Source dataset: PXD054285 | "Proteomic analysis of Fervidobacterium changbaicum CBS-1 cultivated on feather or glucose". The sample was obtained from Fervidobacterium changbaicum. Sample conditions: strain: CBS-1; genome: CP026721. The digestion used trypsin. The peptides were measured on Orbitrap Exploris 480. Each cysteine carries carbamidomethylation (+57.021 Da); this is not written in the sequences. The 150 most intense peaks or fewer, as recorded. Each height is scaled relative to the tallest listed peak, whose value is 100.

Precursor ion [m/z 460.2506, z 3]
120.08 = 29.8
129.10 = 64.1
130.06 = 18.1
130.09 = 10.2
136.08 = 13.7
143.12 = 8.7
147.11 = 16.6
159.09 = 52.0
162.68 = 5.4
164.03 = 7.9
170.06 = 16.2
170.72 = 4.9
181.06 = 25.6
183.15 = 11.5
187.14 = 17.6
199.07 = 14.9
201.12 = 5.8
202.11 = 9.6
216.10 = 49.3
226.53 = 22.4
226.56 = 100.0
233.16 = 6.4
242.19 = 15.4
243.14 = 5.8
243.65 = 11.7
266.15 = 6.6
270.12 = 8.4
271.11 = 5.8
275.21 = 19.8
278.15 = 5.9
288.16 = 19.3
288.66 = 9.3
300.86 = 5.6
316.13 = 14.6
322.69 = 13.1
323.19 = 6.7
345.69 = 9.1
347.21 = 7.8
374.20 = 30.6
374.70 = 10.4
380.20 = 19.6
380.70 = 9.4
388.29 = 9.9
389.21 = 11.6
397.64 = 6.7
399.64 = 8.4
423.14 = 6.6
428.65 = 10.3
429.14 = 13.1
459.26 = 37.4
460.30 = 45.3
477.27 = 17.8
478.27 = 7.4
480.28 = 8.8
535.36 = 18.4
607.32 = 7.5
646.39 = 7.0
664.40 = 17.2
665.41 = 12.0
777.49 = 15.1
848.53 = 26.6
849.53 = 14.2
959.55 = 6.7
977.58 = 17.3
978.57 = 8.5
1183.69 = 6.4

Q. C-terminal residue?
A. K, lysine.

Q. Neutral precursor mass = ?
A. M = (m/z − 1.00728) × 3 = 1377.730 Da.

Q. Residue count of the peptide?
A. The peptide is 11 residues long.

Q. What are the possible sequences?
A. SQWEALEFLKK
P(correct): 99%

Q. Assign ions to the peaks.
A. Imm-F 120.08, y1-H2O 129.10, y1-NH3 130.09, y1 147.11, Imm-W 159.09, b2-NH3 199.07, b2 216.10, y2 275.21, y3 388.29, y8-H2O++ 480.28, y4 535.36, y5-H2O 646.39, y5 664.40, y5 13C 665.41, y6 777.49, y7 848.53, y7 13C 849.53, y8-H2O 959.55, y8 977.58, y8 13C 978.57

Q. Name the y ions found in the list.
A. y1, y2, y3, y4, y5, y6, y7 and y8.

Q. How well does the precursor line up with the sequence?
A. With a calculated m/z of 460.2504, the error comes to +0.5 ppm.

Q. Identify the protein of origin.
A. DNA ligase (ligA, A0AAE5XD04), residues 233 to 243.

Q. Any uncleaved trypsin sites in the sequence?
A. 1 found, after K10.